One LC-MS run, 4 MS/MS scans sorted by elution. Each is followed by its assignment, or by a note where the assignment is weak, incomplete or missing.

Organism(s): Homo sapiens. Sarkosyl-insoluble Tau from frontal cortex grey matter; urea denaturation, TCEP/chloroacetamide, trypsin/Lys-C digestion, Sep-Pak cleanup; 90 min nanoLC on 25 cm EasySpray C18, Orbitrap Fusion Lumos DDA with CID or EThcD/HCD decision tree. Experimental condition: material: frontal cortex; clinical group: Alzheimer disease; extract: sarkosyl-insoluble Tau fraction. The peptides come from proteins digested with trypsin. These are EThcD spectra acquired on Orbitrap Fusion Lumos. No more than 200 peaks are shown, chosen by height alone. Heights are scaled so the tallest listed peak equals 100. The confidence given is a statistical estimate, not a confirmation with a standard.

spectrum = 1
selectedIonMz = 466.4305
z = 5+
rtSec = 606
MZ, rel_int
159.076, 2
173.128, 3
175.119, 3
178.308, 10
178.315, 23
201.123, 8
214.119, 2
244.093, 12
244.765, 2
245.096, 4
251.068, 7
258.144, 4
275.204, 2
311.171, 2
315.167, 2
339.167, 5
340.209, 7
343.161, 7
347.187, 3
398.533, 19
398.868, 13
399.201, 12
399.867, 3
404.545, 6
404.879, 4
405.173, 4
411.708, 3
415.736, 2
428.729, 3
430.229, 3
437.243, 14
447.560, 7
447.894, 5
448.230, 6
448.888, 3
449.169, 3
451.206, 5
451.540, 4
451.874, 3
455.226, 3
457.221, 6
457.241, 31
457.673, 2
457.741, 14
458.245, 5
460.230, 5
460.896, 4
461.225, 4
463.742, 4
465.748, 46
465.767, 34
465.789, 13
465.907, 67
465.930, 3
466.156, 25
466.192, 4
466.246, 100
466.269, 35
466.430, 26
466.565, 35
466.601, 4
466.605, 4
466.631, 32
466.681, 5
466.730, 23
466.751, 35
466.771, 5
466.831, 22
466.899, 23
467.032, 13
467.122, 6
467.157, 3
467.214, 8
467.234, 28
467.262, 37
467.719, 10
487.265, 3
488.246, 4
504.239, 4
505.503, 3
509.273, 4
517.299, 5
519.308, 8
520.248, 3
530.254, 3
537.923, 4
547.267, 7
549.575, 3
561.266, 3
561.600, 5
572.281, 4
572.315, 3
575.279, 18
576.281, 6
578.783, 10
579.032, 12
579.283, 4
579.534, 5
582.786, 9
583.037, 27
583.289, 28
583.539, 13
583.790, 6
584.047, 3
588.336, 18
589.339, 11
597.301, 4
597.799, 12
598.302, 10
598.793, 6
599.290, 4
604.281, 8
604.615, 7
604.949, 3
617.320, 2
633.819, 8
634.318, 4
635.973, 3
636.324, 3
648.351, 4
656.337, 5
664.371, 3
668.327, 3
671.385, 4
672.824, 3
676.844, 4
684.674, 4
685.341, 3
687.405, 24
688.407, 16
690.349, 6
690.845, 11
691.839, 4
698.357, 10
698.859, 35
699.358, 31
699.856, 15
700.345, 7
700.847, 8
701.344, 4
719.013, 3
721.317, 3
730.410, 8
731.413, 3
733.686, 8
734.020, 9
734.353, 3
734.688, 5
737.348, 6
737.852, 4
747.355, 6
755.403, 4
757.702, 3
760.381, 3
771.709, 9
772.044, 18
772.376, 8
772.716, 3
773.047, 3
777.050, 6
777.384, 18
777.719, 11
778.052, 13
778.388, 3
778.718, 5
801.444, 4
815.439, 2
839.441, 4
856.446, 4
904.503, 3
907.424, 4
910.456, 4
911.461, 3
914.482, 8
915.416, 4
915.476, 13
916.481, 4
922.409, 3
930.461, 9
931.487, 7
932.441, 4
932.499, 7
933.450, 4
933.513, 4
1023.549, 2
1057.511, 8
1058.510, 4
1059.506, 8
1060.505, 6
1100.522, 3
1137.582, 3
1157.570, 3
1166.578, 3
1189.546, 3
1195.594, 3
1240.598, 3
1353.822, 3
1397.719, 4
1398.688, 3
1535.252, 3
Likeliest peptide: YFLHQSHEEREHAEKLM(ox)K (85%); else another sequence or form (15%)
Backbone bonds with an ion: 9 of 17
Protein match: Ferritin heavy chain (FTH1, P02794)
Residues the ladder does not order: Y1-Q5, S6-H7, E9-R10, H12-A13, K15-L16
Assignments:
precursor^5	466.430
c17+++ isotope	734.020
precursor++++	582.786
c7	930.461
c8	1059.506
z4	519.308
c17+++	733.686
c14+++	604.281
z11++ isotope	700.847
y13+++	547.267
z11++	700.345
c14+++ isotope	604.615
c11++	737.348
b7++	457.221
c8 isotope	1060.505
c13+++ isotope	561.600
c17+++ 3rd isotope	734.688
z11++ 2nd isotope	701.344
c16+++	684.674
z5	648.351
z7	856.446
c11++ isotope	737.852
c13+++	561.266
c14+++ 2nd isotope	604.949
y5	664.371
z7++	428.729
c17+++ 2nd isotope	734.353
c10++	672.824
c10+++	448.888
c8++	530.254

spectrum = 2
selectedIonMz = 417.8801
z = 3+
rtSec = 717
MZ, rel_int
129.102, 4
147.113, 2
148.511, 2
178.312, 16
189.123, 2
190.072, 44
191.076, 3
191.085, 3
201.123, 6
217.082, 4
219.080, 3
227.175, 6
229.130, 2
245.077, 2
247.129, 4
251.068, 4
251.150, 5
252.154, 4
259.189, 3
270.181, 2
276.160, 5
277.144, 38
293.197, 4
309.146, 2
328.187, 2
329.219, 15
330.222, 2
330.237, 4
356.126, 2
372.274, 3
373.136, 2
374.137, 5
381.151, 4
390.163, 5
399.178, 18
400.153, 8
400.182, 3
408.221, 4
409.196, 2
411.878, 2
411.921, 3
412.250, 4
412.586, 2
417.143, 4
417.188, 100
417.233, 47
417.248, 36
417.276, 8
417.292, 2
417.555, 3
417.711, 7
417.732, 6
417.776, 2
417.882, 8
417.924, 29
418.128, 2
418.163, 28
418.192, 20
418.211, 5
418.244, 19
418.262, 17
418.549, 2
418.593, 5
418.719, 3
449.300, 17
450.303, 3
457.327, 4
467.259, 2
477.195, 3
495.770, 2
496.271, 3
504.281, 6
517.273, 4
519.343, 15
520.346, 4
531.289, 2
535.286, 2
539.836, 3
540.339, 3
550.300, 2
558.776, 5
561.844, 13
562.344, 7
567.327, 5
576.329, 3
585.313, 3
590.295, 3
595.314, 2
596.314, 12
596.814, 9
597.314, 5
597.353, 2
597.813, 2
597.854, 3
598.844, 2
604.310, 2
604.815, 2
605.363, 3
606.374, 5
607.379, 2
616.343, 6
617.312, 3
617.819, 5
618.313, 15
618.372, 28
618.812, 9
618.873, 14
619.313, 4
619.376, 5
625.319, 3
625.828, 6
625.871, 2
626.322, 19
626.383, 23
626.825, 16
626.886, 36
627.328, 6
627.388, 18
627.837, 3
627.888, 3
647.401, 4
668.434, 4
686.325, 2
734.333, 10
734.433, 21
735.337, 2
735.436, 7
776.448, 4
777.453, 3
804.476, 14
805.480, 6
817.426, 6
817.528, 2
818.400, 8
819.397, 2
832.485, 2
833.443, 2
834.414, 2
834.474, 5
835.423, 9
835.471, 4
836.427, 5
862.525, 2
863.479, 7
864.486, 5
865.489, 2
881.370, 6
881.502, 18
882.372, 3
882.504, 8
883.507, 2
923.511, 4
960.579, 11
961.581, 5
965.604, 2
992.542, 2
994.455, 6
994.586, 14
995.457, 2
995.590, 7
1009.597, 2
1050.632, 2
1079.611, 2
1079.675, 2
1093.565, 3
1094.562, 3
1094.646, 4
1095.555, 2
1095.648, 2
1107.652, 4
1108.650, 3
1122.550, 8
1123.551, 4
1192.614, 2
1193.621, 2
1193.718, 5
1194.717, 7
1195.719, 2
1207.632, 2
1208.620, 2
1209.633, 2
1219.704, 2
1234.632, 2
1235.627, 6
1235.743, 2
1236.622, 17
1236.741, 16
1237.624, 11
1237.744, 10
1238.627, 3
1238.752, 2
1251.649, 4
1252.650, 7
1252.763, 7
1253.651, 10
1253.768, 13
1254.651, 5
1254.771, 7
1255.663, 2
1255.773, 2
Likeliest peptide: DEQSAVSM(ox)LKK (90%)
Backbone bonds with an ion: 7 of 10
Protein match: Spectrin beta chain, non-erythrocytic 1 (SPTBN1, Q01082)
Residues the ladder does not order: D1-E2, A5-S7
Assignments:
c7	734.333
c10	1122.550
precursor+++	417.882
z8	863.479
c8	881.370
c9	994.455
y9++	504.281
z8+H	864.486
c3	390.163
z7	776.448
y1-H2O	129.102
a2	217.082
c10 isotope	1123.551
z2	259.189
z9++	496.271
z3	372.274
z7+H	777.453
c4	477.195
c8 isotope	882.372
precursor-H2O+++	411.878
b2	245.077
c9 isotope	995.457
c7 isotope	735.337
b3	373.136
z8+H isotope	865.489
z9+H	992.542
y1	147.113
y9-NH3++	495.770

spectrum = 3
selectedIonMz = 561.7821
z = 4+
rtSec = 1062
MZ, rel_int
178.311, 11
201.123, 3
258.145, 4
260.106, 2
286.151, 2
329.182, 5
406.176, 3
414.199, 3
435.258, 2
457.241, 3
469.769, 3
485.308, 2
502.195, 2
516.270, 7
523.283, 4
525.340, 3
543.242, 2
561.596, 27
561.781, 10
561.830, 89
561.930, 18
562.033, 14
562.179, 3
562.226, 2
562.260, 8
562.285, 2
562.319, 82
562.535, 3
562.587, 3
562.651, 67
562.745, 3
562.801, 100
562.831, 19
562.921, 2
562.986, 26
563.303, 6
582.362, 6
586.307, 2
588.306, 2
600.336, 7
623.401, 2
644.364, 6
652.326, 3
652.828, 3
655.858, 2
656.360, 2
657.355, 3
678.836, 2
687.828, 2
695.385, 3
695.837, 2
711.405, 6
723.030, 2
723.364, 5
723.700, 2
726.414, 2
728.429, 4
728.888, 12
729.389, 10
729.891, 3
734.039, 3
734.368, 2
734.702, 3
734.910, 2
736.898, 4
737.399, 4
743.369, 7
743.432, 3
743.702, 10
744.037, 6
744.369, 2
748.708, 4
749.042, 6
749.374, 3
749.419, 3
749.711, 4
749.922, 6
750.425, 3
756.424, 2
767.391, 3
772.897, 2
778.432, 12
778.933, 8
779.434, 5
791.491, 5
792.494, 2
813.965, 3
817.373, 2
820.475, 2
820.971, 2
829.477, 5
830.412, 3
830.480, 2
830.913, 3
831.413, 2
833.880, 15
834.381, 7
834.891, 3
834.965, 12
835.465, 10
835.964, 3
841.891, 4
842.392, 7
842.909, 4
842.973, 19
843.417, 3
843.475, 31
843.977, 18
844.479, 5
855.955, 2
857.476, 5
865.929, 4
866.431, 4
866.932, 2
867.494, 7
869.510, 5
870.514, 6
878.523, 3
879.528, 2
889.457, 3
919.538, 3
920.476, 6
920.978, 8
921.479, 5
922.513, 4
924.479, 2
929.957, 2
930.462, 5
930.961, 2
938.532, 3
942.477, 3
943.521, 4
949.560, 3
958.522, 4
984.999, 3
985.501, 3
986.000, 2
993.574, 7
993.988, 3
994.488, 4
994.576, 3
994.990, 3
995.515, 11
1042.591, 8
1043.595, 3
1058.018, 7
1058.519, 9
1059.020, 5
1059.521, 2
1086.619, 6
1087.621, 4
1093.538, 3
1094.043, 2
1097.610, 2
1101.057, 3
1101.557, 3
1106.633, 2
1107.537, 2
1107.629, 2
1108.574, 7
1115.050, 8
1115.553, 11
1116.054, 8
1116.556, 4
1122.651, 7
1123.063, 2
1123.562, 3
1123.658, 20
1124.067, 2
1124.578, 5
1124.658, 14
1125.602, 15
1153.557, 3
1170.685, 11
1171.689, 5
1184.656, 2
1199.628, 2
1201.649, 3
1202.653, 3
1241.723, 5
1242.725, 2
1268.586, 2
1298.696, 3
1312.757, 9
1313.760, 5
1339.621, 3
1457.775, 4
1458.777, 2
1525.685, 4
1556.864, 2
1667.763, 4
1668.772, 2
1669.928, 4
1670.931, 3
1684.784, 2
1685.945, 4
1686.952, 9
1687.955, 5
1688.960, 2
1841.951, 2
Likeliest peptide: MQEEVVRREEAAVDAQQQK (90%)
Backbone bonds with an ion: 13 of 18
Protein match: Plectin (PLEC, Q15149)
Residues the ladder does not order: M1-Q2, V5-R7
Assignments:
precursor++++ isotope	562.033
precursor++++	561.781
c18++ isotope	1058.519
z16++ isotope	920.978
c18++	1058.018
z16++	920.476
precursor+++ isotope	749.042
c18++ 2nd isotope	1059.020
c12++	723.364
z16++ 2nd isotope	921.479
c15++ isotope	866.431
c17++ isotope	994.488
c15++	865.929
precursor+++	748.708
y2-NH3	258.145
precursor+++ 3rd isotope	749.711
c8++	523.283
c14++ isotope	830.913
c17++	993.988
c7	889.457
c14++	830.412
c10++	652.326
z17++ isotope	985.501
z9	942.477
c3	406.176
c10++ isotope	652.828
precursor+++ 2nd isotope	749.374
c17++ 2nd isotope	994.990
z17++	984.999
z5	586.307
c15++ 2nd isotope	866.932
b2	260.106
z17++ 2nd isotope	986.000
z15++	855.955
c16++	929.957
c13++	772.897
c18++ 3rd isotope	1059.521
z12++	678.836
c14++ 2nd isotope	831.413

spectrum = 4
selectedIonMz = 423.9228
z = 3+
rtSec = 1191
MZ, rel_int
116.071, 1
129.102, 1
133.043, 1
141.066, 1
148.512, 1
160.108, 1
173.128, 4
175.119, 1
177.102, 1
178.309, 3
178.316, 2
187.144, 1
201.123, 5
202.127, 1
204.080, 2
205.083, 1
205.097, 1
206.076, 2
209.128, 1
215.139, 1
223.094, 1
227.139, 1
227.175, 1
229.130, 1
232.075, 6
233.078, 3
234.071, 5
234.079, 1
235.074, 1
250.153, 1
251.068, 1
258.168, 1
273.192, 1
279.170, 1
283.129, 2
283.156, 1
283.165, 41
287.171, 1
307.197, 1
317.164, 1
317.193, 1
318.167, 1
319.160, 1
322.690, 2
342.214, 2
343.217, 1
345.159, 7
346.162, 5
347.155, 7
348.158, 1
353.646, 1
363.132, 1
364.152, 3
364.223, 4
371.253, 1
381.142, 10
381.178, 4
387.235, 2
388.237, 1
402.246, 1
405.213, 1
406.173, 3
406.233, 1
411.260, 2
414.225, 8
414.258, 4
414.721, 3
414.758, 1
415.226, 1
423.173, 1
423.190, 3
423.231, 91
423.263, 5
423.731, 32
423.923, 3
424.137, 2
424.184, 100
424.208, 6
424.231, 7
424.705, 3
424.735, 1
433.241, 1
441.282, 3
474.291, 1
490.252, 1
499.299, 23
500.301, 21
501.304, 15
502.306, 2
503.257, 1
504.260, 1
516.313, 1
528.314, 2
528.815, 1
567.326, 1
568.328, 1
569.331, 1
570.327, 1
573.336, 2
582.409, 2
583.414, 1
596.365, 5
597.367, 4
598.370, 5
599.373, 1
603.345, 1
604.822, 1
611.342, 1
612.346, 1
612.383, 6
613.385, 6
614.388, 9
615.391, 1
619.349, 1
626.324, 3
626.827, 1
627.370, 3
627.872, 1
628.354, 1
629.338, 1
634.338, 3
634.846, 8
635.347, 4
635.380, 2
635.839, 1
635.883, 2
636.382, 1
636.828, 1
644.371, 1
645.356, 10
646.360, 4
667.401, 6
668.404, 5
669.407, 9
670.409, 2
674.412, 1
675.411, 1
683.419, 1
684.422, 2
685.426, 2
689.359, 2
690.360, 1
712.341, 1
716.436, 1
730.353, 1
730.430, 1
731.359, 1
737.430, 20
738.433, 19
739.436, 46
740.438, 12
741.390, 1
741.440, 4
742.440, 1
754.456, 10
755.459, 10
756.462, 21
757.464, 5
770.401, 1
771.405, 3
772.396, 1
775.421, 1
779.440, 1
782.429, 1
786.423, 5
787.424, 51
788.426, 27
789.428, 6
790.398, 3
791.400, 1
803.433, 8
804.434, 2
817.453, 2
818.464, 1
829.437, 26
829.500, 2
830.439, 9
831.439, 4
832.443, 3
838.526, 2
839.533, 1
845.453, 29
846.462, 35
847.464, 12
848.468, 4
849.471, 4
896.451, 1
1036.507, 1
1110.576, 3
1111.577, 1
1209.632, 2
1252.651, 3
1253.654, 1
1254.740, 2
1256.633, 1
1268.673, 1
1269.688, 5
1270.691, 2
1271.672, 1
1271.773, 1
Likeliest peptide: TLNSAANKLIPK (55%); else another sequence or form (45%)
Assignments:
precursor+++	423.923
c8	817.453
precursor++ isotope	635.883
z5	582.409
z8	838.526
precursor++	635.380
y10++	528.314
c7	689.359
c4	433.241
c8 isotope	818.464
a2	187.144
z8+H	839.533
precursor++ 2nd isotope	636.382
b2	215.139
y10++ isotope	528.815
y2-NH3	227.139
z5+H	583.414
c7 isotope	690.360
y1-H2O	129.102